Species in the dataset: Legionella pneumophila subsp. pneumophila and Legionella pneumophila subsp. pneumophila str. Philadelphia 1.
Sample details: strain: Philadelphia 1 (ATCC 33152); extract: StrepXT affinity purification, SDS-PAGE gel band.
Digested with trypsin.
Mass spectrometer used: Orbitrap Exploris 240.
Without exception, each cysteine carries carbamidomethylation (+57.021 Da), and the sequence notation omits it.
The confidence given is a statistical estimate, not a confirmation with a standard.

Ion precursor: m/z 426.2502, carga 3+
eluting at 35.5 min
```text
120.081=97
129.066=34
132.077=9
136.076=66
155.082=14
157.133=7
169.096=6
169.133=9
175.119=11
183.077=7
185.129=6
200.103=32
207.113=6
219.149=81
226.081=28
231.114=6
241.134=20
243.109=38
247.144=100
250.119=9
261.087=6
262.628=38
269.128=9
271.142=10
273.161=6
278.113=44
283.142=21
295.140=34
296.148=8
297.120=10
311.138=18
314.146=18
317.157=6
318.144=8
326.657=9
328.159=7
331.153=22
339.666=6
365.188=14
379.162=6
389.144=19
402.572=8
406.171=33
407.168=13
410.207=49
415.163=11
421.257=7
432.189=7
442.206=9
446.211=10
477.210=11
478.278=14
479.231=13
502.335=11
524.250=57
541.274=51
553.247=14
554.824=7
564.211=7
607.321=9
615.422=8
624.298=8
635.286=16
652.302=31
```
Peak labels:
169.096	b2
175.119	y1
402.572	y10^3+
502.335	y4
554.824	y9^2+
615.422	y5
Call: APVQEHLLLTR (fairly confident)
Mods: none
Molecular formula: C57H97N17O16
Share of listed intensity explained: 4%
Cleavages seen: 5 of 10
Protein: Septum site-determining protein MinD (minD, Q5ZUR8)
Organism: Legionella pneumophila
Order taken from the database: V3-H6, L8-T10